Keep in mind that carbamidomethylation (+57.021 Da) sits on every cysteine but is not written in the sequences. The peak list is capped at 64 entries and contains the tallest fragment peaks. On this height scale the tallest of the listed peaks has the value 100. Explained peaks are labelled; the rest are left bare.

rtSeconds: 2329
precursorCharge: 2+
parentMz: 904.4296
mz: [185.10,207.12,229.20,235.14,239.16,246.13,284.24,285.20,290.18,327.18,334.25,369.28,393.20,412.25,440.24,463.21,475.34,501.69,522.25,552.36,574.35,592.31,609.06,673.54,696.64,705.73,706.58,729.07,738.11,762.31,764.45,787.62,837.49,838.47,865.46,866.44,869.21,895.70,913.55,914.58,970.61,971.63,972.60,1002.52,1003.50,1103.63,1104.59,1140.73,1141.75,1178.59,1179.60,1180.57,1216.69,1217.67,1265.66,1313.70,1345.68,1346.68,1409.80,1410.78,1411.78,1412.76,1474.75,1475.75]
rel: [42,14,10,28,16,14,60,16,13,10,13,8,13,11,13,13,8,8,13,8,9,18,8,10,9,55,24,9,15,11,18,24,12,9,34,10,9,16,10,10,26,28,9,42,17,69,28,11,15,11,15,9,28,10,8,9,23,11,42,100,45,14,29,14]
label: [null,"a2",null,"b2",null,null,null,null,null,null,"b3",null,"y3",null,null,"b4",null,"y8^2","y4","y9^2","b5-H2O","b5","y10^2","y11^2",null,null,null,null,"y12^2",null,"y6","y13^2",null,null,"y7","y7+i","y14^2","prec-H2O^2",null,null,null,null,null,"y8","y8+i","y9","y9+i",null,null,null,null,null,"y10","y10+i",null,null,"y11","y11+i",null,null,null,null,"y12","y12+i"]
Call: AYVEEITHTLEEMSR - 0.99
Calculated monoisotopic mass: 1806.8458 Da; Cleavages seen: 11 of 14; Precursor neutral mass: 1806.845 Da; Order not fixed by the main ion series: L10-E11, M13-R15

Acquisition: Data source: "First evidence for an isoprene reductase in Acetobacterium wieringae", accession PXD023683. Sample conditions: organism: enrichment culture (Acetobacterium wieringae and Comamonas sp.); material: cells; medium: H2/bicarbonate minimal medium; treatment: isoprene; time: 10 days. Proteins were cut into peptides with trypsin. Fragmentation by HCD; spectra measured on Orbitrap Fusion Lumos. Expect fragment mass errors of up to 0.5 m/z.